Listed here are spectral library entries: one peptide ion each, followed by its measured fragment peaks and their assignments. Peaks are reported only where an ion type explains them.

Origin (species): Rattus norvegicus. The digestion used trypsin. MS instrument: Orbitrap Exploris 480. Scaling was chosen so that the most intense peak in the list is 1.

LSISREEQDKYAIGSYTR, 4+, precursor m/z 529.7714
136.076[0.51] (Imm-Y)
145.061[0.08] (internal GS)
173.128[0.83] (a_2)
175.119[0.34] (y_1)
201.123[0.94] (b_2)
235.107[0.07] (internal YA)
244.129[0.09] (internal DK)
526.262[0.15] (y_4)
583.283[1.00] (y_5)
696.367[0.54] (y_6)
702.345[0.11] (b_12-NH3++)
767.404[0.78] (y_7)
930.468[0.48] (y_8)
1331.662[0.06] (b_11-H2O)
1420.703[0.07] (b_12)
1915.951[0.10] (y_16)
2002.983[0.22] (y_17)
Confidence: near certain, 99%

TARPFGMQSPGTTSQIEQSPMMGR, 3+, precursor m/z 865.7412
120.081[0.04] (Imm-F)
155.081[0.08] (b_2-H2O)
157.097[0.04] (internal SP-CO)
175.119[0.11] (y_1)
185.092[0.08] (internal SP)
216.098[0.16] (internal QS)
232.140[0.24] (y_2)
256.129[0.11] (internal PGT)
329.195[0.21] (b_3)
357.177[0.05] (internal PGTT)
363.181[0.12] (y_3)
494.221[0.05] (y_4)
572.268[0.13] (internal PGTTSQ)
591.274[0.68] (y_5)
630.336[0.07] (b_6)
658.315[0.06] (b_13-NH3++)
678.306[0.56] (y_6)
701.333[0.06] (b_14-H2O++)
733.382[0.04] (a_7)
761.376[0.18] (b_7)
806.365[0.46] (y_7)
861.441[0.08] (a_8)
889.435[0.37] (b_8)
935.407[1.00] (y_8)
948.472[0.30] (a_9)
976.467[0.89] (b_9)
1048.492[0.51] (y_9)
1130.542[0.14] (b_11)
1176.549[0.19] (y_10)
1203.595[0.06] (a_12)
1231.590[0.19] (b_12)
1263.582[0.25] (y_11)
1304.648[0.05] (a_13)
1314.625[0.11] (b_13-H2O)
1332.637[0.14] (b_13)
1364.630[0.12] (y_12)
1419.666[0.08] (b_14)
1519.740[0.06] (a_15)
1547.727[0.18] (b_15)
1619.753[0.18] (y_15)
1660.811[0.07] (b_16)
Confidence: near certain, 99%

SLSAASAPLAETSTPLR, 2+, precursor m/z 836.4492
131.081[0.03] (internal SA-CO)
159.077[0.08] (internal SA)
173.128[0.16] (a_2)
175.119[0.06] (y_1)
183.149[0.03] (internal PL-CO)
201.123[0.13] (b_2)
211.144[0.03] (internal PL)
230.114[0.06] (internal SAA)
270.145[0.10] (b_3-H2O)
288.155[0.06] (b_3)
317.145[0.04] (internal SAAS)
341.182[0.13] (b_4-H2O)
359.193[0.03] (b_4)
385.256[0.07] (y_3)
402.235[0.02] (a_5)
412.219[0.05] (b_5-H2O)
430.229[0.04] (b_5)
486.304[0.03] (y_4)
499.251[0.05] (b_6-H2O)
542.803[0.04] (y_10++)
570.288[0.03] (b_7-H2O)
573.335[0.03] (y_5)
588.300[0.02] (b_7)
674.383[0.08] (y_6)
803.426[0.06] (y_7)
874.463[0.09] (y_8)
987.553[0.04] (y_9)
1084.600[1.00] (y_10)
1155.638[0.17] (y_11)
1242.670[0.28] (y_12)
1313.707[0.12] (y_13)
1384.747[0.04] (y_14)
1471.777[0.05] (y_15)
Confidence: near certain, 99%

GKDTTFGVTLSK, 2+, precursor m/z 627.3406
120.081[0.10] (Imm-F)
129.102[1.00] (y_1-H2O)
147.113[0.17] (y_1)
186.124[0.25] (b_2)
234.145[0.17] (y_2)
240.134[0.04] (internal GVT-H2O)
258.145[0.03] (internal GVT)
301.151[0.11] (b_3)
347.229[0.07] (y_3)
402.198[0.03] (b_4)
448.277[0.12] (y_4)
547.346[0.03] (y_5)
598.830[0.02] (y_11++)
604.366[0.11] (y_6)
618.340[0.04] (parent-H2O++)
751.436[0.14] (y_7)
806.406[0.03] (b_8)
852.483[0.12] (y_8)
889.443[0.03] (b_9-H2O)
953.532[0.12] (y_9)
1068.558[0.24] (y_10)
Confidence: near certain, 99%